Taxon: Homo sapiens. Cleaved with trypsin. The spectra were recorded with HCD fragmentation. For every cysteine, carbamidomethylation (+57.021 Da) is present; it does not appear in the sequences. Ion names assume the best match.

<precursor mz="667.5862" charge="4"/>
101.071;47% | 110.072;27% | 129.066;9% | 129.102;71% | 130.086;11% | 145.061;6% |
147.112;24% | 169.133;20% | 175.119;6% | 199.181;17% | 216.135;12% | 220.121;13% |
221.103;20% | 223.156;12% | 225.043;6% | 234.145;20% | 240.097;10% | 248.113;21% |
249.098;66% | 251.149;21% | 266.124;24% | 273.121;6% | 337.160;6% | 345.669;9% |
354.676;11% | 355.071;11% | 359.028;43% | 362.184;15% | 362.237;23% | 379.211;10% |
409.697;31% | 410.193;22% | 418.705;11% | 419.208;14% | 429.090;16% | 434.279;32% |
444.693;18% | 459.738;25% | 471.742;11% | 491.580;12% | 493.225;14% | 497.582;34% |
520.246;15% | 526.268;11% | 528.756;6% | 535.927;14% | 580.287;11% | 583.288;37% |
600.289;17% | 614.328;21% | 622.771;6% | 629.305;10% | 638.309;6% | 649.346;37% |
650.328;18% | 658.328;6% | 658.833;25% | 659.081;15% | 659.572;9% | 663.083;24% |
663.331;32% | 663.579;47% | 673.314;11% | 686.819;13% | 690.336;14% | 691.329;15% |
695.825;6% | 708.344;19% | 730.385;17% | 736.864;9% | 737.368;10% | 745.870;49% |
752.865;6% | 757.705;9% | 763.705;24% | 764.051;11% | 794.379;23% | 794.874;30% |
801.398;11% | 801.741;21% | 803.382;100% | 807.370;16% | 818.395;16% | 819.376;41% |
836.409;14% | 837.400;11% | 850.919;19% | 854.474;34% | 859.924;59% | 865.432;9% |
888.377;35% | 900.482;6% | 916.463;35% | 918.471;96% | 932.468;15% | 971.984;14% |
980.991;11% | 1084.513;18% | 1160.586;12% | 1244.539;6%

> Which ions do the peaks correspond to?
101.071 [a1] | 110.072 [immonium H] | 129.102 [y1-H2O] | 130.086 [y1-NH3] | 145.061 [GS internal] | 147.112 [y1] | 216.135 [y2-H2O] | 223.156 [HL-CO internal] | 234.145 [y2] | 248.113 [b2-H2O] | 249.098 [b2-NH3] | 251.149 [HL internal] | 266.124 [b2] | 273.121 [GSQ internal] | 345.669 [b7-H2O(2+)] | 354.676 [b7(2+)] | 362.184 [b3-NH3] | 362.237 [y3] | 379.211 [b3] | 409.697 [b8-H2O(2+)] | 410.193 [b8-NH3(2+)] | 418.705 [b8(2+)] | 419.208 [b4-NH3] | 471.742 [y8(2+)] | 497.582 [y12(3+)] | 535.927 [y13(3+)] | 580.287 [b6] | 600.289 [y10(2+)] | 614.328 [y5] | 663.083 [parent-H2O(4+)] | 663.331 [parent-NH3(4+)] | 663.579 [parent-NH3(4+)+i] | 690.336 [b7-H2O] | 691.329 [b7-NH3] | 708.344 [b7] | 736.864 [y12-H2O(2+)] | 737.368 [y12-NH3(2+)] | 745.870 [y12(2+)] | 763.705 [y20(3+)] | 794.379 [y13-H2O(2+)] | 794.874 [y13-NH3(2+)] | 801.398 [y21(3+)] | 803.382 [y13(2+)] | 818.395 [b8-H2O] | 819.376 [b8-NH3] | 836.409 [b8] | 850.919 [y14-H2O(2+)] | 859.924 [y14(2+)] | 916.463 [y15(2+)] | 932.468 [b9-NH3] | 971.984 [y16-NH3(2+)] | 1160.586 [b11-NH3]

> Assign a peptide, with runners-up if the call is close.
QHLGGSQQLLN(deam)YKQEGRDHDKSK
How sure: high, 99%

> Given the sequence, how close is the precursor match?
A theoretical m/z of 667.5863 puts the error at -0.1 ppm.

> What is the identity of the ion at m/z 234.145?
The annotation at m/z 234.145 is y2, which stands for the last 2 residues (SK), charge 1+.

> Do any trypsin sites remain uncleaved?
Missed cleavage count: 3; located after K13, R17 and K21.